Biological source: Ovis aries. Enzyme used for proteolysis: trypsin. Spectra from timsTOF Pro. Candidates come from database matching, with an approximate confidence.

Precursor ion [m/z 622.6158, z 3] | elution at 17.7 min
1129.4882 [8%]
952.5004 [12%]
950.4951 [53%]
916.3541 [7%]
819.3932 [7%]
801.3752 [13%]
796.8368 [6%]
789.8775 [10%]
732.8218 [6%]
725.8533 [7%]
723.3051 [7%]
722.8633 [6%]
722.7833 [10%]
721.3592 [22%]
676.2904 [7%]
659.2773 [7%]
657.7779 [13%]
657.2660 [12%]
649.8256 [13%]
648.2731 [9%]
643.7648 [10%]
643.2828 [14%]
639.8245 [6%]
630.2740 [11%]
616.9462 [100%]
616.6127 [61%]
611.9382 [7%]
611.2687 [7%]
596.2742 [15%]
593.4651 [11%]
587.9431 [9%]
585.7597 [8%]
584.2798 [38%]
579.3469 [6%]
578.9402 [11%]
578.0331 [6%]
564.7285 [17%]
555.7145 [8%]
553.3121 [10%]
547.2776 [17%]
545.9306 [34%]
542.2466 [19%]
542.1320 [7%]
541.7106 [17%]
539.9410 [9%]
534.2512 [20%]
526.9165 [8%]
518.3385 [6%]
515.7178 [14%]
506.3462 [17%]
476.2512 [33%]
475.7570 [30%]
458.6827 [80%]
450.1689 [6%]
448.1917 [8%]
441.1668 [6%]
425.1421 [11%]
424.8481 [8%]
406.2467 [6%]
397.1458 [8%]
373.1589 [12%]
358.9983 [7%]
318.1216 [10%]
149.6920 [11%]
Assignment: N(+0.98)DGHYRGDPNWFMKK - 65% or another sequence or form - 35%
Observed mass: 1864.826 Da
Fragment ions: 397.15 a4 | 406.25 y3 | 425.14 b4 | 450.17 b8-NH3(2+) | 458.68 b8(2+) | 475.76 y7(2+) | 545.93 y13(3+) | 553.31 y4 | 555.71 b10-NH3(2+) | 584.28 y14(3+) | 616.61 p-H2O(3+) | 616.95 p-NH3(3+) | 639.82 y10(2+) | 648.27 b11-H2O(2+) | 657.27 b11(2+) | 676.29 int(PNWFM) | 721.36 y11(2+) | 789.88 y12(2+) | 916.35 b8 | 950.50 y7